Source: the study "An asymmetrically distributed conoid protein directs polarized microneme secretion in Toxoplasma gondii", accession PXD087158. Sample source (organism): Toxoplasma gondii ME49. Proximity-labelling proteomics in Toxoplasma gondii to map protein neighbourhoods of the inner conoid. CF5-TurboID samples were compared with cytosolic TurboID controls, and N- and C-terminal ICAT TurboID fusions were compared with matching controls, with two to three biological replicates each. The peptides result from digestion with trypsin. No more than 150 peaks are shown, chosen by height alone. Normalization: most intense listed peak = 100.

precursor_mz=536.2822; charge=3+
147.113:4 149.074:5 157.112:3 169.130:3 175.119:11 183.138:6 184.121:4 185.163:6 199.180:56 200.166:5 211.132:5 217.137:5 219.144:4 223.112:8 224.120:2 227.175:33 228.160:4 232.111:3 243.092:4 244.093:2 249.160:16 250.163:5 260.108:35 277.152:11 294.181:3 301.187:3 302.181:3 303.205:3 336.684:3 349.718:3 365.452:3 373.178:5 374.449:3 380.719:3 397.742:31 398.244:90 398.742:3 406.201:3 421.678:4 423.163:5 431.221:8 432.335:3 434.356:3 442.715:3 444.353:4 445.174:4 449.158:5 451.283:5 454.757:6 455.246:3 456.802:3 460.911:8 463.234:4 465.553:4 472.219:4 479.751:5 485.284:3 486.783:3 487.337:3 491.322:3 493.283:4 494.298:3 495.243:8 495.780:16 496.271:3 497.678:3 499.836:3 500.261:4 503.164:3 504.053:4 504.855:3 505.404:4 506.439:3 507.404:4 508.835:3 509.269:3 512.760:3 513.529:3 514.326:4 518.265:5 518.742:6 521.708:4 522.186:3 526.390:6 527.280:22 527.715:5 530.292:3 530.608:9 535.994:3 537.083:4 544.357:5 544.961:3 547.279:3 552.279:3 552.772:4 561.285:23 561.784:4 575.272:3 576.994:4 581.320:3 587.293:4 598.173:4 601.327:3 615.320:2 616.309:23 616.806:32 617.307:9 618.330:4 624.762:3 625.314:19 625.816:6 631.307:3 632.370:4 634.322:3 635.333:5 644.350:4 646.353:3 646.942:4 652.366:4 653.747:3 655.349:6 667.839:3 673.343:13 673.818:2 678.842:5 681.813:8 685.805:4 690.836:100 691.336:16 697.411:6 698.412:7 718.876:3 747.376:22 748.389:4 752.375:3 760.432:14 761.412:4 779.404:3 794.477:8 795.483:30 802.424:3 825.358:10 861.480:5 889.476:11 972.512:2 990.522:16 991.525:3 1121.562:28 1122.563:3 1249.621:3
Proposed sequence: LLMQMTESELQKR - 99%
PTMs: none; Elemental formula: C67H119N19O22S2; Intensity explained: 42%; Protein match: Pyrophosphate--fructose 6-phosphate 1-phosphotransferase (PFKII, A0A125YKV6); Protein positions: 439-451; Neutral mass: 1605.825 Da; Order not shown by the fragments: S8-E9, L10-K12
Peak labels: y1 (175.119), a2 (199.180), b2 (227.175), internal MQ-CO (232.111), internal MQ (260.108), y6^2 (380.719), precursor-NH3^3 (530.608), y4 (544.357), y9-H2O^2 (552.279), y9-NH3^2 (552.772), y9^2 (561.285), y9^2 isotope (561.784), y10-H2O^2 (616.309), y10-NH3^2 (616.806), y10-NH3^2 isotope (617.307), y10^2 (625.314), y10^2 isotope (625.816), y11^2 (690.836), y11^2 isotope (691.336), y12^2 (747.376), y6 (760.432), y7 (889.476), y8-H2O (972.512), y8 (990.522), y8 isotope (991.525), y9 (1121.562), y9 isotope (1122.563), y10 (1249.621)